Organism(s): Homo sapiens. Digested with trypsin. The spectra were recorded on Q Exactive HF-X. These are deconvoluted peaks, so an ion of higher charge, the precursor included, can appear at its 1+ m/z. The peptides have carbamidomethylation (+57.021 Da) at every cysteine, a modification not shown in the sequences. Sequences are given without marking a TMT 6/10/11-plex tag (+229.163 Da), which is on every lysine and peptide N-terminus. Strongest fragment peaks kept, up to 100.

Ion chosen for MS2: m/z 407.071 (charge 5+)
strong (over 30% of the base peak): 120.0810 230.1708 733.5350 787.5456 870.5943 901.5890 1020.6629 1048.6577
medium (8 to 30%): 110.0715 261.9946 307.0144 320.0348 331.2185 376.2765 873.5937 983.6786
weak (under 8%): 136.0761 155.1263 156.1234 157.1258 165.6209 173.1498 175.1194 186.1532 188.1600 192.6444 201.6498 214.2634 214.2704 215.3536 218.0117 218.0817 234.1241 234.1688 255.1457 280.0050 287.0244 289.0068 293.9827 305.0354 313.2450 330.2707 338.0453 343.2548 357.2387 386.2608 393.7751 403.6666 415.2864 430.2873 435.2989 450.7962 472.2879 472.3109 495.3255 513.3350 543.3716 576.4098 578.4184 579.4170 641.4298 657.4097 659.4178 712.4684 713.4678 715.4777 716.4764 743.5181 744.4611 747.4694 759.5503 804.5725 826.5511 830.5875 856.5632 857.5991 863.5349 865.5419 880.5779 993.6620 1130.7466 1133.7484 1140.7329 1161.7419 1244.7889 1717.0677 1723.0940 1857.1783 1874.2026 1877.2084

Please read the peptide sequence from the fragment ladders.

The precursor m/z of 407.071 at charge 5+ translates to a neutral mass of 2030.319 Da.

y-ion series, C-terminus onward, starting at 19.018 (water plus a proton):
y1 376.2765: +357.2587 = K(+229.16)
y2 733.5350: +357.2585 = K(+229.16)
y3 870.5943: +137.0593 = H
y4 983.6786: +113.0843 = L/I
y5 1130.7466: +147.0680 = F
y6 1244.7889: +114.0423 = N
From the last y ion up to MH+: 786.54 = an unread stretch

b ladder, read from the N-terminal end, beginning with a proton (1.007):
b1 331.2185: +330.2112 = T with the terminal +229.16
b2 430.2873: +99.0688 = V
b3 787.5456: +357.2583 = K(+229.16)
b4 901.5890: +114.0434 = N
b5 1048.6577: +147.0687 = F
b6 1161.7419: +113.0842 = L/I
Last b ion to whole peptide (MH+, less water): 851.57 = an unread stretch

The matching peptide is TVKNFLHKK; 2030.318 Da is its calculated mass. The steps do not tell L from I, so the letters chosen there are not shown by the ladders.

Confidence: 99%
Annotated peaks: 110.0715 [imm H], 120.0810 [imm F], 230.1708 [cleaved tag], 331.2185 [b1], 376.2765 [y1], 403.6666 [prec-NH3 5+], 430.2873 [b2], 472.3109 [int(KN)], 495.3255 [int(HK)], 733.5350 [y2], 759.5503 [a3], 787.5456 [b3], 870.5943 [y3], 873.5937 [a4], 901.5890 [b4], 983.6786 [y4], 1020.6629 [a5], 1048.6577 [b5], 1130.7466 [y5], 1133.7484 [a6], 1161.7419 [b6], 1244.7889 [y6]